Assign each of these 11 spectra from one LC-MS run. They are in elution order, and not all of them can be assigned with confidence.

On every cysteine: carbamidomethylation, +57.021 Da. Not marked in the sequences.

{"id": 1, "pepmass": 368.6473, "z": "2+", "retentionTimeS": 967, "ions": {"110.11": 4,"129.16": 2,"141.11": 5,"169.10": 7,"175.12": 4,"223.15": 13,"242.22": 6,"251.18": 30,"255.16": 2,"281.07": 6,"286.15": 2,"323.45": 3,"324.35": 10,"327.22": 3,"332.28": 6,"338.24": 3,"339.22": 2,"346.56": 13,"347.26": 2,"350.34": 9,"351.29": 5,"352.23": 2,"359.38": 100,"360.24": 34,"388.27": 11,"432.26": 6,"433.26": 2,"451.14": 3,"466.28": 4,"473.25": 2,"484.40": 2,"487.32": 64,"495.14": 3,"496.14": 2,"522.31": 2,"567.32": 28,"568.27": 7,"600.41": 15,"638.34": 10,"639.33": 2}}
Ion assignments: nothing assigned
Best match: no reliable match

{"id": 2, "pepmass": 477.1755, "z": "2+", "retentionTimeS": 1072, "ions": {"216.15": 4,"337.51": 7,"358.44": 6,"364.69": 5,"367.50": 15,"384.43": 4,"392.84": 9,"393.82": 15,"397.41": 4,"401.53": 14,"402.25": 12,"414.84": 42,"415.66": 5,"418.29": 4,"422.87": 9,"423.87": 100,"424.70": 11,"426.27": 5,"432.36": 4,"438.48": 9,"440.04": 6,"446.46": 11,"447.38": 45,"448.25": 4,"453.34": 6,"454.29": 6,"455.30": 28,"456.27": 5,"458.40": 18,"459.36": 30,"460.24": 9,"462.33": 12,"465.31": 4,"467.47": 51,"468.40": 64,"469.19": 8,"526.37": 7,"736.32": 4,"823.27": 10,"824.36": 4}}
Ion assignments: nothing assigned
Best match: unknown

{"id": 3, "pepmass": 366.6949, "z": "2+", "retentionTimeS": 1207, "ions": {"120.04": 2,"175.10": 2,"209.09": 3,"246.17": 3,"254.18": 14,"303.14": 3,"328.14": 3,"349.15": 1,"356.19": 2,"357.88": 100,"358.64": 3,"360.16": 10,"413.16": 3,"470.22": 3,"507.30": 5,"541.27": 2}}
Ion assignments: {"175.10": "y1 +R", "246.17": "y2 +A", "303.14": "y3 +G", "360.16": "y4 +G", "507.30": "y5 +F", "254.18": "y5++", "209.09": "b2-NH3", "356.19": "b3-NH3", "413.16": "b4-NH3", "470.22": "b5-NH3", "541.27": "b6-NH3", "357.88": "prec-H2O++", "120.04": "Imm-F"}
Best match: QPFGGAR
Confidence: strong, 95%
Alternatives: none close
Monoisotopic mass: 731.3715 Da | Residues whose order the peaks leave open: Q1-P2

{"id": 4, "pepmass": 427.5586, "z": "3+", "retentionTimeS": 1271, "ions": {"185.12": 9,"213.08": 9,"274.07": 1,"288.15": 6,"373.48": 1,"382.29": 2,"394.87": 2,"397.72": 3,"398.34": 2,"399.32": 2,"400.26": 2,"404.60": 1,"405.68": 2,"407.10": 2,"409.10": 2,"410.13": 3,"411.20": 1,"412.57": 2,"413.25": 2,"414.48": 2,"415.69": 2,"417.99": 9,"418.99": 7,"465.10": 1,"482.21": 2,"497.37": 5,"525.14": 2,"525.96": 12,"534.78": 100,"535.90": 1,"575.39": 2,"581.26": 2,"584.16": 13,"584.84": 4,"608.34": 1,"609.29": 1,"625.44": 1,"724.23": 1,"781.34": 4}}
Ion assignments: nothing assigned
Best match: unidentified

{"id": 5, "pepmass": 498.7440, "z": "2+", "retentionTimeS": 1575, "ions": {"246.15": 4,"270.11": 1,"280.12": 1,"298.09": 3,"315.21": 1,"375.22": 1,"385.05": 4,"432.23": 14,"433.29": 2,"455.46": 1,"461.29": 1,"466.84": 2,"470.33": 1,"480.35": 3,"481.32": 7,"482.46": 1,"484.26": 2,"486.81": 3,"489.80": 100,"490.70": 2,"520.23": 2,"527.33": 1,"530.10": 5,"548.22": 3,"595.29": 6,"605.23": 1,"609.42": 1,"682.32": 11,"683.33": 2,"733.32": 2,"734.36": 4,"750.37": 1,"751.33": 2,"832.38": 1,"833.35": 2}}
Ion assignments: {"246.15": "y2 +VK", "375.22": "y3 +E", "432.23": "y4 +G", "595.29": "y5 +Y", "682.32": "y6 +S", "751.33": "b6", "298.09": "b2-NH3", "385.05": "b3-NH3", "548.22": "b4-NH3", "734.36": "b6-NH3", "833.35": "b7-NH3", "489.80": "prec-H2O++", "433.29": "y4 isotope", "683.33": "y6 isotope"}
Best match: QWSYGEVK
Confidence: strong, 90%
Alternatives: none close
Monoisotopic mass: 995.4712 Da | Protein match: DNA-directed RNA polymerase subunit beta' (rpoC, P9WGY7) | Residues whose order the peaks leave open: Q1-W2, V7-K8

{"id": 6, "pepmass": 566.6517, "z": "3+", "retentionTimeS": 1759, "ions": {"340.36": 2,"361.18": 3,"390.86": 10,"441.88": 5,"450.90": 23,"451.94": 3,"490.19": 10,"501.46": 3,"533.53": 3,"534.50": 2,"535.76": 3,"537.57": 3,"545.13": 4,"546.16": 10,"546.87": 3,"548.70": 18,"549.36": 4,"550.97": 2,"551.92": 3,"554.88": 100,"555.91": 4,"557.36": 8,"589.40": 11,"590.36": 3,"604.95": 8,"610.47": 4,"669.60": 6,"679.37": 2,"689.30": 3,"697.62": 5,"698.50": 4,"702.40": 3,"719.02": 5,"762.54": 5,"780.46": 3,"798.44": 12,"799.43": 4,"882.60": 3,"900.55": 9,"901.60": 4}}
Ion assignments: {"361.18": "y3 +EGR", "490.19": "y4 +E", "702.40": "y6 +VL", "900.55": "y8 +VV", "450.90": "y8++", "798.44": "b8", "548.70": "b11++ +VVV", "604.95": "b12++ +L", "669.60": "b13++ +E", "762.54": "b15++ +EG", "390.86": "b8-H2O++", "799.43": "b8 isotope", "901.60": "y8 isotope"}
Best match: TLARAGLDVVVLEEGR
Confidence: moderate, 70%
Alternatives: none close

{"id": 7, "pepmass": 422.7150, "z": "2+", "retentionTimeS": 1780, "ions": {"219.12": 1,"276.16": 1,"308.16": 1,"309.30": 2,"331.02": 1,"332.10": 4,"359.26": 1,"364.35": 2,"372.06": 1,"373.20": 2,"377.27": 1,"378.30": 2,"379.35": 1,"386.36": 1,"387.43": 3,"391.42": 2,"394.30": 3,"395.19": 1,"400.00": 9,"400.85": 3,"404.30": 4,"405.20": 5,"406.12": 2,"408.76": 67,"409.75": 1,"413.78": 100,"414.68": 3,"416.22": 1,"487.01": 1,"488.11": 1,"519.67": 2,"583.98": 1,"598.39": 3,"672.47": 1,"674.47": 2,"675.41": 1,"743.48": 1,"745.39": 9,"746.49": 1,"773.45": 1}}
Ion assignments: nothing assigned
Best match: no peptide assigned

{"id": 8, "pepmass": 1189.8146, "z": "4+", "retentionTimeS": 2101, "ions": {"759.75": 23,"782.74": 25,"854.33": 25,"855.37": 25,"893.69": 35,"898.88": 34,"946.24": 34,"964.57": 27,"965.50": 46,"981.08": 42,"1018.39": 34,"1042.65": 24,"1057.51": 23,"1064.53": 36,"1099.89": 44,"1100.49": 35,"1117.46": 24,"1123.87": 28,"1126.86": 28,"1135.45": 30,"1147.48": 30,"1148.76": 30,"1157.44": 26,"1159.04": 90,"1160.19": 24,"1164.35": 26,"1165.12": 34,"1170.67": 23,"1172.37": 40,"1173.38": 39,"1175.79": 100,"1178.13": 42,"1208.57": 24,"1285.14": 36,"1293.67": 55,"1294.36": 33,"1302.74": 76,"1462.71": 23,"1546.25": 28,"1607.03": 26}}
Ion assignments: nothing assigned
Best match: no reliable match

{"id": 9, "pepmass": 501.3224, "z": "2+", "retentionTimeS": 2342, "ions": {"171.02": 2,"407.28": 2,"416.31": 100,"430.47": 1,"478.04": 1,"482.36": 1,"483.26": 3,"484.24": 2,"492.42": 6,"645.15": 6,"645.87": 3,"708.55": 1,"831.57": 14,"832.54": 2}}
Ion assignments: nothing assigned
Best match: unassigned

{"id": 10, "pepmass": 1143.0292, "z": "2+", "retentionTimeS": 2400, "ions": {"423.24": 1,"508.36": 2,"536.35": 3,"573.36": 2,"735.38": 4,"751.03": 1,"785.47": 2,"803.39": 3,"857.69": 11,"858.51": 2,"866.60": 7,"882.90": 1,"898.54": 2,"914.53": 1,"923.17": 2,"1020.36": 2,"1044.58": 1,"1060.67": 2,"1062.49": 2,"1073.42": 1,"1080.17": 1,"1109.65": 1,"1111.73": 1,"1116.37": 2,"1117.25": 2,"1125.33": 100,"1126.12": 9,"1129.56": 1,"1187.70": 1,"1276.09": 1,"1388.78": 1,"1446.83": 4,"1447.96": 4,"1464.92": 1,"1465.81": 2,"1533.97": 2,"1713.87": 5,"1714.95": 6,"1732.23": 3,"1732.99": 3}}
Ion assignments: nothing assigned
Best match: not identified

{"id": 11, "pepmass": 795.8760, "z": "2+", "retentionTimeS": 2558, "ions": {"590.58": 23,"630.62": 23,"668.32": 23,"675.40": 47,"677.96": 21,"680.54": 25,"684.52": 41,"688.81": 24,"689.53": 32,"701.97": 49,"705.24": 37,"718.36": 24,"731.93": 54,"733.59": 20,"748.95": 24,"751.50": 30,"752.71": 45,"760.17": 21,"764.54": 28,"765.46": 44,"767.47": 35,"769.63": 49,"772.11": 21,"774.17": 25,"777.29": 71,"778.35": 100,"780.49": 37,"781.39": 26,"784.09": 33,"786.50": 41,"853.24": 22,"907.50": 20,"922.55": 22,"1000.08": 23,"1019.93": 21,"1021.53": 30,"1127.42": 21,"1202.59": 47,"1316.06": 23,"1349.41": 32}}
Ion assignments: nothing assigned
Best match: no peptide assigned

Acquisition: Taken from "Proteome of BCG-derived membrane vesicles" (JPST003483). Species of origin: Mycobacterium tuberculosis variant bovis BCG. The proteomes of membrane vesicles (extracellular vesicles) from Mycobacterium bovis BCG were compared between two culture conditions: static culture in Sauton's medium, used for vaccine production, and planktonic culture in Mueller-Hinton II broth. Two samples came from each condition. Sample conditions: strain: BCG; material: membrane vesicles; extract: SDS-PAGE in-gel tryptic digest. Digestion was done with trypsin. Acquisition instrument: LTQ Orbitrap Velos Pro. Expect fragment mass errors of up to 0.5 m/z.